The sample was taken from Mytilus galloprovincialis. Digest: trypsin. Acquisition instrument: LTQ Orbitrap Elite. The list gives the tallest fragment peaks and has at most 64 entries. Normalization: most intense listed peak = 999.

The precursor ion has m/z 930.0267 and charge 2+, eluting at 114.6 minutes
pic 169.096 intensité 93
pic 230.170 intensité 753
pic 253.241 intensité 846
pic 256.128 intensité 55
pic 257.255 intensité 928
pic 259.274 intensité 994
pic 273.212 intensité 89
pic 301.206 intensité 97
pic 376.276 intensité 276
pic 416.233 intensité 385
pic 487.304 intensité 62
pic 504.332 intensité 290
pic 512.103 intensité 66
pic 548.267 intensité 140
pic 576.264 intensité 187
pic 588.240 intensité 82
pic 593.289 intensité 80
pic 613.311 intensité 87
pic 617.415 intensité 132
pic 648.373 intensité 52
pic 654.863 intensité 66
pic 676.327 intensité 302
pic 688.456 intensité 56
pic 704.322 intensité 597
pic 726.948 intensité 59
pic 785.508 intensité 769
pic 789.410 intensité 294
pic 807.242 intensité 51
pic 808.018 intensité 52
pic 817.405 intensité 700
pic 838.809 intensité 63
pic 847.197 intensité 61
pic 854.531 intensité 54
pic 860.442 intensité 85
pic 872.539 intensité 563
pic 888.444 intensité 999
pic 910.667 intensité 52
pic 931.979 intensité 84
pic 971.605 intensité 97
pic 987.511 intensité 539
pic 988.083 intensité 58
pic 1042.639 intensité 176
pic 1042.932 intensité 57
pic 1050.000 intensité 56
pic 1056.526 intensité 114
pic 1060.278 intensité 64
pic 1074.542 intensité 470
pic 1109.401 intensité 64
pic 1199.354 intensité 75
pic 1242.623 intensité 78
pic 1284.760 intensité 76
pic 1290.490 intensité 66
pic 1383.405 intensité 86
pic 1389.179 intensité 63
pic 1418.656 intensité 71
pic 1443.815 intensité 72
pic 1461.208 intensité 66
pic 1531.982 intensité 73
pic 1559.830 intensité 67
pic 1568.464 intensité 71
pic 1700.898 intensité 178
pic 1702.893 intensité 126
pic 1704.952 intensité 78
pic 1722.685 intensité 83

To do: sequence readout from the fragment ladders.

For precursor m/z 930.0267 and charge 2+: neutral mass 1858.039 Da.

y ladder, read from the C-terminal end, beginning with water plus a proton (19.018):
y1 376.276: +357.258 = K(+229.16)
y2 504.332: +128.056 = Q
y3 617.415: +113.083 = L/I
y4 688.456: +71.041 = A
y5 785.508: +97.052 = P
y6 872.539: +87.031 = S
y7 971.605: +99.066 = V
y8 1042.639: +71.034 = A
y ion 1443.815: +401.176 = a gap (residues unknown)
Remainder from the last y ion to MH+: 415.23 = a gap that could be W, or A + D, or E + G, after taking off the terminal +229.16

Reading from the N-terminal end, the b series starts at a proton (1.007):
b1 301.206: +300.199 = A with the terminal +229.16
b2 416.233: +115.027 = D
b3 576.264: +160.031 = C(+57.02)
b4 704.322: +128.058 = Q
b5 817.405: +113.083 = L/I
b6 888.444: +71.039 = A
b7 987.511: +99.067 = V
b8 1074.542: +87.031 = S
b10 1242.623: +168.081 = a gap that could be A + P
Step from the last b ion to MH+ less water: 598.41 = a gap (residues unknown)

Sequence matched: [TMT6plex]-ADC[Carbamidomethyl]QLAVSPAIQK[TMT6plex] (theoretical mass 1858.039 Da). Telling L from I takes more than these masses.

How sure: almost certain, 99%
Ions assigned: 888.44 = b_6, 785.51 = y_5, 230.17 = tag ion, 817.41 = b_5, 704.32 = b_4, 872.54 = y_6, 987.51 = b_7, 1074.54 = b_8, 416.23 = b_2, 676.33 = a_4, 789.41 = a_5, 504.33 = y_2, 376.28 = y_1, 576.26 = b_3, 1042.64 = y_8, 548.27 = a_3, 617.42 = y_3, 1056.53 = b_8-H2O, 971.61 = y_7, 301.21 = b_1, 169.10 = internal-PA, 273.21 = a_1, 860.44 = a_6, 1242.62 = b_10, 1443.82 = y_11, 487.30 = y_2-NH3, 688.46 = y_4, 256.13 = internal-SPA, 854.53 = y_6-H2O